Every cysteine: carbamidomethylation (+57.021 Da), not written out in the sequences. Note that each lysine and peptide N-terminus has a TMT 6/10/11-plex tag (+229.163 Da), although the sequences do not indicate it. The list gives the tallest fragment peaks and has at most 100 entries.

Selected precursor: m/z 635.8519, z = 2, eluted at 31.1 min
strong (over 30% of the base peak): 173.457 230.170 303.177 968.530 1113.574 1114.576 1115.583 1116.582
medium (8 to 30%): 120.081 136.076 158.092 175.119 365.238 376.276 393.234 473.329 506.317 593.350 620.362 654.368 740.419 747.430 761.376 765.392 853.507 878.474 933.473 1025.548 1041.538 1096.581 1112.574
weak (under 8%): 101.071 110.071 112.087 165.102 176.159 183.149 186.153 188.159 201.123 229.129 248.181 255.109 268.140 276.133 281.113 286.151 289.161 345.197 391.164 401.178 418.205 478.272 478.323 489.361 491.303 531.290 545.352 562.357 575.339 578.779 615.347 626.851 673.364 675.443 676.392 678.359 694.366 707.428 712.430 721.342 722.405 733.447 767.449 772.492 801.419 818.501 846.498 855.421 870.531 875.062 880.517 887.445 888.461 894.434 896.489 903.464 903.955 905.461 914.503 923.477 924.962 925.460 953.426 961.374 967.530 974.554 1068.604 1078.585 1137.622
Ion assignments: 112.087 (imm R-NH3); 120.081 (imm F); 136.076 (imm Y); 158.092 (y1-NH3); 175.119 (y1); 201.123 (int. LS); 229.129 (y2-NH3); 230.170 (whole tag); 286.151 (y3-NH3); 303.177 (y3); 365.238 (a1); 393.234 (b1); 401.178 (y4-NH3); 418.205 (y4); 478.323 (a2); 506.317 (b2); 531.290 (y5); 575.339 (b3-H2O); 593.350 (b3); 626.851 (parent-H2O++); 678.359 (y6); 722.405 (b4-H2O); 740.419 (b4); 765.392 (y7); 853.507 (b5); 878.474 (y8); 968.530 (b6); 1025.548 (b7); 1078.585 (b8-H2O); 1096.581 (b8)
Match: YLSFLDGAR
Estimated confidence: almost certain
Chemical formula: C56[13C]4H92N13[15N]O16 | Monoisotopic mass: 1269.6920 Da | Precursor mass error: -2.2 ppm | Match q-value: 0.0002 | Measured neutral mass: 1269.689 Da

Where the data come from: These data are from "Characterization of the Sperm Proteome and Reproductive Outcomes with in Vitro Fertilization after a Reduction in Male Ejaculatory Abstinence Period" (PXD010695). Sample source (organism): Homo sapiens. The sample: material: sperm from semen; clinical group: normal. Digest: trypsin. The fragmentation method was HCD, and the measurements were made on Orbitrap Fusion.